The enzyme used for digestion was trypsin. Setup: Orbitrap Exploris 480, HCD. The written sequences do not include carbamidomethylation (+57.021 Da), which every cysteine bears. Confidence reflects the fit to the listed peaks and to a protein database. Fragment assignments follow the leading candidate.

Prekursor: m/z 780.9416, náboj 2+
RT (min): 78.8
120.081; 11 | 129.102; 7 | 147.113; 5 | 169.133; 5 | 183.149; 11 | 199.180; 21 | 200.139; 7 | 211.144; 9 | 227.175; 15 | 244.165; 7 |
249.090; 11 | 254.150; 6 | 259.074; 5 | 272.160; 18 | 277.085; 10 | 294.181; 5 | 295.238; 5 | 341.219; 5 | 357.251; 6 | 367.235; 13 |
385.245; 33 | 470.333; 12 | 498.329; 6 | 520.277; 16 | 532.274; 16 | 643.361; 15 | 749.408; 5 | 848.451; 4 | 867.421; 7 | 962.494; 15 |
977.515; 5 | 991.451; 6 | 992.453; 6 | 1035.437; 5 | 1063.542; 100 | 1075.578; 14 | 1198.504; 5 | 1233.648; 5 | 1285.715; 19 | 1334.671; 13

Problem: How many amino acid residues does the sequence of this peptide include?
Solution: It contains 15 residues.

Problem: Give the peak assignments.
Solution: 147.113 [y1 +K]; 294.181 [y2 +F]; 867.421 [y8]; 1063.542 [y10 +PV]; 532.274 [y10++]; 1233.648 [y12 +GI]; 227.175 [b2 +LI]; 385.245 [b4 +TG]; 498.329 [b5 +I]; 129.102 [y1-H2O]; 367.235 [b4-H2O]; 199.180 [a2]; 357.251 [a4]; 470.333 [a5]; 183.149 [internal IP-CO]; 211.144 [internal IP]; 254.150 [internal ITG-H2O]; 272.160 [internal ITG]; 120.081 [Imm-F]

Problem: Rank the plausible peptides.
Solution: LITGIPVQDTTAGFK - high
Another precursor seems to contribute: M[Oxidation]EPIINSQLPEFK/2 at m/z 781.40, with 277.085 [b2]; 520.277 [y4]; 848.451 [y7]; 962.494 [y8]; 1075.578 [y9]; 1285.715 [y11]